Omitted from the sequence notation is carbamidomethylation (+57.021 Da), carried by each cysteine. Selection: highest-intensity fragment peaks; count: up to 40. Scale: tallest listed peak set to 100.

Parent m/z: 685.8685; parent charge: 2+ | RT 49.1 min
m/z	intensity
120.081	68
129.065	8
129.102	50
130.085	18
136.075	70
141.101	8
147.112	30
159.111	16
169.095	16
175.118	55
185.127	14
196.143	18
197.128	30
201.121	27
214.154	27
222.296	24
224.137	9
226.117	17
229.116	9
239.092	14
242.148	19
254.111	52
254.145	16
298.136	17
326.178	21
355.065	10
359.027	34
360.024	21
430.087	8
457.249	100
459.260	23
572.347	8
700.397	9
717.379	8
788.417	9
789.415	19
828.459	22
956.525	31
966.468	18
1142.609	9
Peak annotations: y1 +R at 175.118 | y5 at 459.260 | y6 +I at 572.347 | y7 +Q at 700.397 | y8 +Q at 828.459 | y9 +Q at 956.525 | y11 +SV at 1142.609 | b2 +EV at 229.116 | b3-H2O at 298.136 | b9-NH3 at 966.468 | a2 at 201.121
Proposed sequence: EVSVQQQIAAAAR
Confidence: very strong, 99%
Chemical formula: C57H99N19O20
Error: -6.5 ppm
Share of listed intensity explained: 23%
Backbone bonds with an ion: 7 of 12
Source protein: Coiled-coil domain-containing protein 120 (Ccdc120, A2AEV7)
Species: Mus musculus
Order not shown by the fragments: E1-V2, S3-V4

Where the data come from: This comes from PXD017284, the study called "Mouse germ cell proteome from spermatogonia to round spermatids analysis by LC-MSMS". Biological source: Mus musculus. Recorded for this sample: material: male germ cells; fraction: fraction 2. Proteins were cut into peptides with trypsin. How were the spectra acquired? On Q Exactive HF, using HCD.